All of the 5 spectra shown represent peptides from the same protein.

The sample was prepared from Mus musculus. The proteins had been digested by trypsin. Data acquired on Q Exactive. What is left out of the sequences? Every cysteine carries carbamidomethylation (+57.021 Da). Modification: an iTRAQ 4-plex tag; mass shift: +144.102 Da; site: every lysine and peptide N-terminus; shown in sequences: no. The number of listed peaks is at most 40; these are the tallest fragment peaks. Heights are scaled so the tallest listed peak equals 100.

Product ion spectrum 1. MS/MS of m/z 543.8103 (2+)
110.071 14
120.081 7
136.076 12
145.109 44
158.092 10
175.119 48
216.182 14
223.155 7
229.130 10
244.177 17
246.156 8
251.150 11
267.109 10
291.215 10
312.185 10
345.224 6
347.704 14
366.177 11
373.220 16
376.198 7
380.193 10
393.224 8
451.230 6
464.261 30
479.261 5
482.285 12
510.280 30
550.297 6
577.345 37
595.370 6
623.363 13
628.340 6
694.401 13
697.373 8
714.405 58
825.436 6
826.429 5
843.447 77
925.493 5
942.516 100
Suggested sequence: VEHLAFAR - 0.99
Matched peaks: 843.447 [y7], 714.405 [y6], 175.119 [y1], 145.109 [whole tag], 577.345 [y5], 510.280 [b3], 464.261 [y4], 244.177 [b1], 373.220 [b2], 110.071 [Imm-H], 216.182 [a1], 347.704 [b5++], 694.401 [b5], 623.363 [b4], 482.285 [a3], 251.150 [HL internal], 380.193 [EHL internal], 312.185 [b4++], 267.109 [EH internal], 158.092 [y1-NH3], 229.130 [y2-NH3], 393.224 [y3], 697.373 [y6-NH3], 246.156 [y2], 376.198 [y3-NH3], 120.081 [Imm-F], 223.155 [HL-CO internal], 345.224 [a2], 825.436 [y7-H2O], 451.230 [EHLA internal], 595.370 [a4]

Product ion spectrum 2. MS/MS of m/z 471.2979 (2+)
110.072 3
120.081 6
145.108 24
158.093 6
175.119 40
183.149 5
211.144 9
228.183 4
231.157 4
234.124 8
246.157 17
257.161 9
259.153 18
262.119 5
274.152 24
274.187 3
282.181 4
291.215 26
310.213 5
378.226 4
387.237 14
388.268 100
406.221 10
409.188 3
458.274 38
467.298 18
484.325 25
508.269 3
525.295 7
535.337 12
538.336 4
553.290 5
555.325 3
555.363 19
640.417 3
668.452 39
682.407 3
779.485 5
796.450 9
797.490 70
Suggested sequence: ELAPLVR - 0.99
Matched peaks: 175.119 [y1], 668.452 [y6], 458.274 [b3], 484.325 [y4], 145.108 [whole tag], 274.152 [b1], 555.363 [y5], 467.298 [y4-NH3], 246.157 [a1], 387.237 [b2], 211.144 [PL internal], 257.161 [y2-NH3], 158.093 [y1-NH3], 310.213 [PLV internal], 183.149 [PL-CO internal], 282.181 [LAP internal], 538.336 [y5-NH3], 555.325 [b4], 274.187 [y2]

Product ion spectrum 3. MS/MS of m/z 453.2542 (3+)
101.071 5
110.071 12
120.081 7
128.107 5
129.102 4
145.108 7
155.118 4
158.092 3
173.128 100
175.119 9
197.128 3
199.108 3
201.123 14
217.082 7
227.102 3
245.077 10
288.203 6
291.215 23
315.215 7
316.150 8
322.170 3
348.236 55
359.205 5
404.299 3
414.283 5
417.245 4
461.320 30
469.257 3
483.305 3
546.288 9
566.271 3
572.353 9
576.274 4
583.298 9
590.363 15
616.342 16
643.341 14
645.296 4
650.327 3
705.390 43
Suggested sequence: GLVSDVPEELR - 0.99
Matched peaks: 616.342 [b5], 643.341 [y5], 175.119 [y1], 546.288 [y4], 315.215 [b2], 145.108 [whole tag], 288.203 [y2], 414.283 [b3], 417.245 [y3], 322.170 [y5++], 158.092 [y1-NH3], 483.305 [b4-H2O]

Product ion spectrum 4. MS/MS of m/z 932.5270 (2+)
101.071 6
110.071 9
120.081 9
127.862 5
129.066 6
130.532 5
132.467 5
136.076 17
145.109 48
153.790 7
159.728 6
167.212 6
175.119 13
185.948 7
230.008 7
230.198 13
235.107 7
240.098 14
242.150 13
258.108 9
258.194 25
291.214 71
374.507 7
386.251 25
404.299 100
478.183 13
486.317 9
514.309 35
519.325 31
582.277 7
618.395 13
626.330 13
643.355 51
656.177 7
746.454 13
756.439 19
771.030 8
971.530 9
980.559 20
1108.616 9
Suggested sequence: IQQELQSFQVDLK - 0.99
Matched peaks: 404.299 [y2], 291.214 [y1], 643.355 [b4], 145.109 [whole tag], 514.309 [b3], 519.325 [y3], 386.251 [b2], 258.194 [b1], 980.559 [y7], 756.439 [b5], 240.098 [QE-H2O internal], 242.150 [LQ internal], 618.395 [y4], 230.198 [a1], 626.330 [b4-NH3], 746.454 [y5], 971.530 [b7], 258.108 [QE internal], 486.317 [a3], 1108.616 [y8], 120.081 [Imm-F], 235.107 [SF internal], 101.071 [Imm-Q]

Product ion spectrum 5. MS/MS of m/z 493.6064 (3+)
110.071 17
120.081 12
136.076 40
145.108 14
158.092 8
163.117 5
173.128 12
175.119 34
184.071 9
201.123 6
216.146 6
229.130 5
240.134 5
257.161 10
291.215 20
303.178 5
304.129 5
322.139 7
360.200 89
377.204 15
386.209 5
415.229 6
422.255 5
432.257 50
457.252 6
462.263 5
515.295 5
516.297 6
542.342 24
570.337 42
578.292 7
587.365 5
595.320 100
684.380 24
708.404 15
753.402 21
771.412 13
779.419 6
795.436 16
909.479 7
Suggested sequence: ASGPLNSLYGTVR - 0.99
Matched peaks: 595.320 [y5], 360.200 [b3], 432.257 [y4], 570.337 [b5], 136.076 [Imm-Y], 175.119 [y1], 684.380 [b6], 542.342 [a5], 753.402 [b7-H2O], 795.436 [y7], 708.404 [y6], 145.108 [whole tag], 771.412 [b7], 173.128 [SL-CO internal], 257.161 [y2-NH3], 158.092 [y1-NH3], 578.292 [y5-NH3], 909.479 [y8], 322.139 [YGT internal], 415.229 [y4-NH3], 201.123 [SL internal], 457.252 [b4], 216.146 [b1], 304.129 [YGT-H2O internal], 303.178 [b2]

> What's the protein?
Prominin-2 (Prom2, Q3UUY6).

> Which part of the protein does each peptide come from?
VEHLAFAR (36-43), ELAPLVR (49-55), ASGPLNSLYGTVR (56-68), GLVSDVPEELR (199-209), IQQELQSFQVDLK (582-594).

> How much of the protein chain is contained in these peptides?
Of 835 residues, they cover 52 (6%).